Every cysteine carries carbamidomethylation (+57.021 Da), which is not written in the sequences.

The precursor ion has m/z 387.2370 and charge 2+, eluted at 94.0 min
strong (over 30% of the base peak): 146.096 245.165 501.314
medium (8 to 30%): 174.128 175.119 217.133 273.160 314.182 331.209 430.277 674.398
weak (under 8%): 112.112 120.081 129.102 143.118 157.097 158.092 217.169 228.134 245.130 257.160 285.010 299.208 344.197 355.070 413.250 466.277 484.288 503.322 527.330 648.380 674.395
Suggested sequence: (+26.02)-VFAVGVR [0.85]
Calculated monoisotopic mass: 772.4596 Da
Cleavages seen: 5 of 6
Measured neutral mass: 772.459 Da
Stretches of unproven order: G5-V6
Marked peaks: 120.081 is immonium F; 129.102 is int(VG-CO); 157.097 is int(VG); 158.092 is y1-NH3; 175.119 is y1; 228.134 is int(AVG); 245.165 is a2; 257.160 is y2-NH3; 273.160 is b2; 314.182 is y3-NH3; 331.209 is y3; 344.197 is b3; 413.250 is y4-NH3; 430.277 is y4; 484.288 is y5-NH3; 501.314 is y5; 648.380 is y6

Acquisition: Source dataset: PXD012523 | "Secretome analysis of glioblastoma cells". Organism: Homo sapiens. The study asks which proteins glioblastoma cells secrete under hypoxia in a PERK-dependent way. Conditioned serum-free media from LN308 cells were collected after 72 h under hypoxia or normoxia, with or without the PERK inhibitor GSK2606414, and analysed by label-free shotgun proteomics. Sample details: strain: LN308 glioblastoma cell line; material: conditioned medium (secretome); medium: serum-free DMEM; extract: ethanol-precipitated proteins, tryptic digest. Digestion of the proteins employed trypsin. For these measurements the instrument was Q Exactive.